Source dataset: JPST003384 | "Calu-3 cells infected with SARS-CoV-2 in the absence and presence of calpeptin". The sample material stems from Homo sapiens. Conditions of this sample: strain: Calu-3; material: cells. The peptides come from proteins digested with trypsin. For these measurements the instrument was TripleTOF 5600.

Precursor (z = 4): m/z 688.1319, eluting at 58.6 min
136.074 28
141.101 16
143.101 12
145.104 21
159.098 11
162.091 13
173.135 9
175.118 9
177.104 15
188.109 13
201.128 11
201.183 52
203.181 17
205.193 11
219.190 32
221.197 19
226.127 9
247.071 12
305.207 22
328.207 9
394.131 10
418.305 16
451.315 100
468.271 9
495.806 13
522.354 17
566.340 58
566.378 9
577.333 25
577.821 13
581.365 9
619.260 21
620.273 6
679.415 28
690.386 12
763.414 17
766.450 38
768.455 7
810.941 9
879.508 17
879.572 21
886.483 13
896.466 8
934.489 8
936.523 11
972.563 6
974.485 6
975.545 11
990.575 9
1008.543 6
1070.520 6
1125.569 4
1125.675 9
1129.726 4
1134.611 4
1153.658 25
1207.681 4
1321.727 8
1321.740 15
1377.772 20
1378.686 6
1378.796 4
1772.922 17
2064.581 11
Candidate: (itraq8)-VRTDITYPAGFMDVISIDK(itraq8) [90%]
Calculated monoisotopic mass: 2748.4982 Da; Matched intensity: 36%; Backbone bonds with an ion: 8 of 18; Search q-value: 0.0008; Protein's organism: Homo sapiens; Residues whose order the peaks leave open: V1-T6, P8-A9, G10-F11, M12-I15
Annotated peaks: Y immonium (136.074); y1 (451.315); b6++ (495.806); y2 (566.340); b7++ (577.333); y3 (679.415); b11++ (763.414); y4 (766.450); b6-H2O (972.563); b6 (990.575); b7 (1153.658); b9 (1321.740)